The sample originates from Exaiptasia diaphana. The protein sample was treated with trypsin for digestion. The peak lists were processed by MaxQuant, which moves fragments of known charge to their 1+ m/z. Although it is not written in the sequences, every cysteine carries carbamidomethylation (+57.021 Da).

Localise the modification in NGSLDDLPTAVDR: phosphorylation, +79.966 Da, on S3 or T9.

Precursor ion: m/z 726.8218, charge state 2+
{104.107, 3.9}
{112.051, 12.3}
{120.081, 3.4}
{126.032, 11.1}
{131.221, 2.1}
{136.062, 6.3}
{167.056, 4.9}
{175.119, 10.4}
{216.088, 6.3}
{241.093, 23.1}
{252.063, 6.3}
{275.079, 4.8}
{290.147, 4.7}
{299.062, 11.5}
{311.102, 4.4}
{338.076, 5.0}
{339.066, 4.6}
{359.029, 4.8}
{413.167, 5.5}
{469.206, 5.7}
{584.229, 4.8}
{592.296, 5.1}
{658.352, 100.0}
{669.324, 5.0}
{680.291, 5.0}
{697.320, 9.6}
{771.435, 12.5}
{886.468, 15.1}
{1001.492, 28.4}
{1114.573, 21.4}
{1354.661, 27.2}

The modification is on S3: NGS(ph)LDDLPTAVDR. Putting the modification on S3 matches y6 at 658.352, y9 at 1001.492 and y10 at 1114.573; putting it on T9 does not.

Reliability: 99%
Fragment ions: 175.12 = y1 | 290.15 = y2 | 658.35 = y6 | 771.44 = y7 | 886.47 = y8 | 1001.49 = y9 | 1114.57 = y10 | 339.07 = b3 | 592.30 = y11-H3PO4²⁺ | 241.09 = b3-H3PO4 | 469.21 = b5-H3PO4 | 584.23 = b6-H3PO4 | 697.32 = b7-H3PO4